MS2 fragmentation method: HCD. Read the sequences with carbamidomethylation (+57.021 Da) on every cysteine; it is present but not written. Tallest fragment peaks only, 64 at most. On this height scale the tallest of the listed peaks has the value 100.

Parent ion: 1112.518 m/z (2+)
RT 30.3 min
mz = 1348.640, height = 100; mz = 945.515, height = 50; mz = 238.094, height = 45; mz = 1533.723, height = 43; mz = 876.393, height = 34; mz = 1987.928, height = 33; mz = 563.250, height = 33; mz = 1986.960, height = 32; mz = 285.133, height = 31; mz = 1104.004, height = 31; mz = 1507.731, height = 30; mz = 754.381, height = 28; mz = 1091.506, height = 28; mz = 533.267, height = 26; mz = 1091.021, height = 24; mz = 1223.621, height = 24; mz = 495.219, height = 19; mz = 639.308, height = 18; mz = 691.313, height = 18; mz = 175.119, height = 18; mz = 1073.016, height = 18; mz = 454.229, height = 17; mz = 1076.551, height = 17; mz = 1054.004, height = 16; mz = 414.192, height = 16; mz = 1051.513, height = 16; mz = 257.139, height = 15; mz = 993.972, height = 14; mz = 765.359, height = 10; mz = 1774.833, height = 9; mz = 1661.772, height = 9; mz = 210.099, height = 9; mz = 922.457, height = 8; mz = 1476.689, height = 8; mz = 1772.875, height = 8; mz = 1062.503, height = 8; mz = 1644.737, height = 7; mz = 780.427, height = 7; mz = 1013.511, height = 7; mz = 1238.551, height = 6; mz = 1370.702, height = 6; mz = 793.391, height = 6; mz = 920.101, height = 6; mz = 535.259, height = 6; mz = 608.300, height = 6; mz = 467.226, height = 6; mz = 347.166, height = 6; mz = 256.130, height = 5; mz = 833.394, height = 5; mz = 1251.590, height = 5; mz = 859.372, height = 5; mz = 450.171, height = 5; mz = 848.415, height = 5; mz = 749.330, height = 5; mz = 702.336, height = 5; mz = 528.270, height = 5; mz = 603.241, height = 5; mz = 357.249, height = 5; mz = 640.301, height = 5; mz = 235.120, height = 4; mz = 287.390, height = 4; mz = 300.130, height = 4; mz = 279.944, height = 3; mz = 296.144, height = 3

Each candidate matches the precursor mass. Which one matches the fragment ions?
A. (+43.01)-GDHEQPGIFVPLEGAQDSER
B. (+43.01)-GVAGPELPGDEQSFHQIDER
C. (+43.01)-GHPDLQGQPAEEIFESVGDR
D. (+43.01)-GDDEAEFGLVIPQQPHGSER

Best fit: C
Matched fragment ions of the b and y series: 2 for A, 2 for B, 19 for C and 2 for D.

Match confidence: 99%
Peaks accounted for:
1348.640 → y12
238.094 → b2
1533.723 → y14
876.393 → b8
563.250 → b5
1986.960 → y18
1104.004 → precursor-NH3^2+
533.267 → y5
639.308 → internal PDLQGQ
691.313 → b6
175.119 → y1
454.229 → internal PDLQ
1054.004 → y19-NH3^2+
1051.513 → y9
993.972 → y18^2+
1774.833 → y16
1661.772 → y15
210.099 → a2
922.457 → y8
1476.689 → y13
1062.503 → y19^2+
1644.737 → y15-NH3
535.259 → a5
347.166 → y3
1251.590 → y11
859.372 → b8-NH3
450.171 → b4
235.120 → internal HP